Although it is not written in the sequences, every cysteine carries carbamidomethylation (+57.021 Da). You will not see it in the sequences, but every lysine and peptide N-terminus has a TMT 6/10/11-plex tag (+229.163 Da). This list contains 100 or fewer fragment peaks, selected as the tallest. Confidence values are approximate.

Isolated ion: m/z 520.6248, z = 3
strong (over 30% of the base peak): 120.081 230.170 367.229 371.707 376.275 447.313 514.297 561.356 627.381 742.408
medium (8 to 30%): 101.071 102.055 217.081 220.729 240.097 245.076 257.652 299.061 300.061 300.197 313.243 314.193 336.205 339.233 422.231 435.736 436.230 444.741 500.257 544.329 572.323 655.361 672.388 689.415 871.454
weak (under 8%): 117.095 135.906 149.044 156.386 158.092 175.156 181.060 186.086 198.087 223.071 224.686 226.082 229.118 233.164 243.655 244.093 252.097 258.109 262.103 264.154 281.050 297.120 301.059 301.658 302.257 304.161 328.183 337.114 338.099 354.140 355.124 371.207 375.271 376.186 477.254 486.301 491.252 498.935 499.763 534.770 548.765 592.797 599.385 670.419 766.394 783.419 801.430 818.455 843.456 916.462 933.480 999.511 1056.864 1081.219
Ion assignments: 101.07: immonium Q, 102.06: immonium E, 120.08: immonium F, 158.09: internal NA-CO, 186.09: internal NA, 217.08: internal DE-CO, 229.12: internal LD, 230.17: whole tag, 240.10: internal EQ-H2O, 245.08: internal DE, 257.65: b2++, 258.11: internal EQ, 314.19: b3++, 339.23: a1+, 367.23: b1+, 371.71: b4++, 376.19: internal FLD, 376.28: y1+, 436.23: b5++, 447.31: y2+, 486.30: a2+, 491.25: b6-H2O++, 500.26: b6++, 514.30: b2+, 544.33: y3-NH3+, 548.77: b7-NH3++, 561.36: y3+, 592.80: b8++, 599.39: a3+, 627.38: b3+, 672.39: y4-NH3+, 689.42: y4+, 742.41: b4+, 801.43: y5-NH3+, 818.46: y5+, 843.46: a5+, 871.45: b5+, 916.46: y6-NH3+, 933.48: y6+, 999.51: b6+
Shortlist:
- HFLDEQNAK: 99%
PTMs: only the fixed ones; Matched intensity: 77%; Source protein: Class I SAM-dependent methyltransferase (E8L03_13100, A0ABX6NHS8); Precursor neutral mass: 1558.853 Da

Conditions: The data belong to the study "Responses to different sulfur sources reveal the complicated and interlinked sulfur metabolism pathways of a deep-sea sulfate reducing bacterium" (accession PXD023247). Organism of origin: Oceanidesulfovibrio marinus. Sample conditions: run type: fraction series; strain: CS1; material: cells. Protease: trypsin. The spectra come from Q Exactive Plus, and fragmentation was by HCD.